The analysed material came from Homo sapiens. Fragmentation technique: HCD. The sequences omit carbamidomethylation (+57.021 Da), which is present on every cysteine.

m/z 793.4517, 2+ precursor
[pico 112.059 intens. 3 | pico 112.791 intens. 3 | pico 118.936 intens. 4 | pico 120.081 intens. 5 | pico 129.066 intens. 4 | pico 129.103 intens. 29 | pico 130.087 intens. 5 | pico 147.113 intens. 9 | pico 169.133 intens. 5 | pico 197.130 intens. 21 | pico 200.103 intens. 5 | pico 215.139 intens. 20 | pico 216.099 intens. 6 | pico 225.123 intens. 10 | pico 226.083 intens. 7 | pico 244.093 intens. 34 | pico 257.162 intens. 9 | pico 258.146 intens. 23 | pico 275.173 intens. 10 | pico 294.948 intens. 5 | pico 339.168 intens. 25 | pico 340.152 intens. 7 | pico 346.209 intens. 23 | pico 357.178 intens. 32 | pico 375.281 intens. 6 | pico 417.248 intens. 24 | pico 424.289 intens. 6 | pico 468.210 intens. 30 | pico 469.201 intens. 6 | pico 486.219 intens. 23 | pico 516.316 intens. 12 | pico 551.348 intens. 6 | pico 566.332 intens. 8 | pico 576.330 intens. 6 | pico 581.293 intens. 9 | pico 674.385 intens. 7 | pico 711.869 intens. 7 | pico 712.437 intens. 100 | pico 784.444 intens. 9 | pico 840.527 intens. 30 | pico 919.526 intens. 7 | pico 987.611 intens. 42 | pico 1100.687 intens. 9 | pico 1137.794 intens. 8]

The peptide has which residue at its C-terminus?
Lysine, K.

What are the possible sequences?
ELNELFKPVVAAQK (confidence 99%)

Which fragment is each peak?
- 712.437: y7
- 987.611: y9
- 244.093: internal NE
- 357.178: b3
- 840.527: y8
- 468.210: b4-H2O
- 129.103: y1-H2O
- 339.168: b3-H2O
- 417.248: y4
- 486.219: b4
- 346.209: y3
- 258.146: y2-NH3
- 197.130: internal PV
- 215.139: a2
- 516.316: y5
- 225.123: b2-H2O
- 275.173: y2
- 581.293: b5-H2O
- 1100.687: y10
- 147.113: y1
- 257.162: y2-H2O
- 784.444: prec-H2O++
- 566.332: internal PVVAAQ
- 340.152: b3-NH3
- 226.083: internal NE-H2O
- 576.330: b10-H2O++
- 216.099: internal NE-CO
- 200.103: internal AQ
- 169.133: internal PV-CO
- 120.081: immonium F
- 130.087: y1-NH3

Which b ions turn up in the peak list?
b3 and b4.

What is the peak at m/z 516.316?
The ion y5 accounts for m/z 516.316: the last 5 residues (VAAQK), charge 1+.

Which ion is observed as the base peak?
The peak at m/z 712.437 comes from y7, that is, the last 7 residues (PVVAAQK), charge 1+.

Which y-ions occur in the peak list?
y1, y2, y3, y4, y5, y7, y8, y9 and y10.